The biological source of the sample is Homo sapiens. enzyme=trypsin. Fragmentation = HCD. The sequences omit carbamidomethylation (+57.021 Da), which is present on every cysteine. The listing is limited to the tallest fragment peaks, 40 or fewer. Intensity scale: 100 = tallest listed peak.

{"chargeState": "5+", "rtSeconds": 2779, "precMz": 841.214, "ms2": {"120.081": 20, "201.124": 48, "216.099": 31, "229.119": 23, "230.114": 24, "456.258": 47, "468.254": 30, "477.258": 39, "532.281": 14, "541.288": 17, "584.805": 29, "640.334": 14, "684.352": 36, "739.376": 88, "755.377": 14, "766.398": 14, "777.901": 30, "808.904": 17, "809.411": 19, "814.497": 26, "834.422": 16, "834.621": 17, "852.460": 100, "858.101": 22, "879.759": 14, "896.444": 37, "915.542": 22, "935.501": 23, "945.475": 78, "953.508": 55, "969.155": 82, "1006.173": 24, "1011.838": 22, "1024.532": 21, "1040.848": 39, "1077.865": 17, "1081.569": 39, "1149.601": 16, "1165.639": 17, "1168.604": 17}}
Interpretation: DLARPGEITQSQAFDFEFTHVEKPYESYTGQNVKLR as its M+1 isotope (prob. 0.75); alternatively DLARPGEITQSQ[+0.9840]AFDFEFTHVEKPYESYTGQNVKLR (prob. 0.15)
Organism: Homo sapiens
Explained peaks (top candidate): immonium F at 120.08; a2 at 201.12; internal-QS at 216.10; b2 at 229.12; internal-TQ at 230.11; b4 at 456.26; b9-H2O²⁺ at 468.25; b9²⁺ at 477.26; b10-H2O²⁺ at 532.28; b10²⁺ at 541.29; b11²⁺ at 584.81; b13²⁺ at 684.35; b7 at 739.38; y13²⁺ at 777.90; y7 at 814.50; b8 at 852.46; y21³⁺ at 858.10; y22³⁺ at 896.44; y8 at 915.54; b9-H2O at 935.50; y23³⁺ at 945.48; b9 at 953.51; y24³⁺ at 969.16; y25³⁺ at 1011.84; y17²⁺ at 1024.53; y26³⁺ at 1040.85; b10 at 1081.57; y10 at 1165.64; b11 at 1168.60